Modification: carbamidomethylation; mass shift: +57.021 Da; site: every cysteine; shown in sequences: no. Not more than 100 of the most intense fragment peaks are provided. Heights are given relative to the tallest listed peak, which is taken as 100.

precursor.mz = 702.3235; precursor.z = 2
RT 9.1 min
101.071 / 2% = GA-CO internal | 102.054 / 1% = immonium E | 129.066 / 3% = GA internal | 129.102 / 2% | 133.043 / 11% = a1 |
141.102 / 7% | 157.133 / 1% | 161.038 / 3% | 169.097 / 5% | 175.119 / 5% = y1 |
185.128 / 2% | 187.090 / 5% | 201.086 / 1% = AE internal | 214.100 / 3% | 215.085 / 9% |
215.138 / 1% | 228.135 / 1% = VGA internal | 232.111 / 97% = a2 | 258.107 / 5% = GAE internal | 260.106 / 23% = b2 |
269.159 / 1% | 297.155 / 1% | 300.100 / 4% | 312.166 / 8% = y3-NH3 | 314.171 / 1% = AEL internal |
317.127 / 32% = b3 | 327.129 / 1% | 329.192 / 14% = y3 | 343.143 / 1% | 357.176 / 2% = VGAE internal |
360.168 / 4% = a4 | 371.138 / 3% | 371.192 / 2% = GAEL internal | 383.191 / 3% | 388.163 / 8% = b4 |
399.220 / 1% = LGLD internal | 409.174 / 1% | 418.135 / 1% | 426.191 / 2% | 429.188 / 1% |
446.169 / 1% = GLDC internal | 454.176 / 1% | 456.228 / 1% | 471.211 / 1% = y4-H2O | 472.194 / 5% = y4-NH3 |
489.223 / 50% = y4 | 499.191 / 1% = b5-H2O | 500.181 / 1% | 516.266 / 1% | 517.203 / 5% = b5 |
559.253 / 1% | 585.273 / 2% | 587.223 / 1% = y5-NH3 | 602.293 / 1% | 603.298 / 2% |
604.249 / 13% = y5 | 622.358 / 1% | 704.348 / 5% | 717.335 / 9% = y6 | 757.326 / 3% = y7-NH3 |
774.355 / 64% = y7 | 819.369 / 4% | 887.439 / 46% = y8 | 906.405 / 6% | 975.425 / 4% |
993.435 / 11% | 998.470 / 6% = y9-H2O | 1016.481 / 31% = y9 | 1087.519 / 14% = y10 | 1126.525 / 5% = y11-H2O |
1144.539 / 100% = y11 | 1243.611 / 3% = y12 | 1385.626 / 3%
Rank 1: CVGAELGLDCPGR
How sure: 0.99
Also possible: -
Elemental formula: C56H94N18O20S2 | Precursor error: -0.6 ppm | Matched intensity: 85% | Cleavages seen: 11 of 12 | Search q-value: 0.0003

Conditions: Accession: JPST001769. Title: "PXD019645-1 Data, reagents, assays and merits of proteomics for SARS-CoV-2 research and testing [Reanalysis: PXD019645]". Protease used: trypsin. Instrument of acquisition: Orbitrap Fusion Lumos.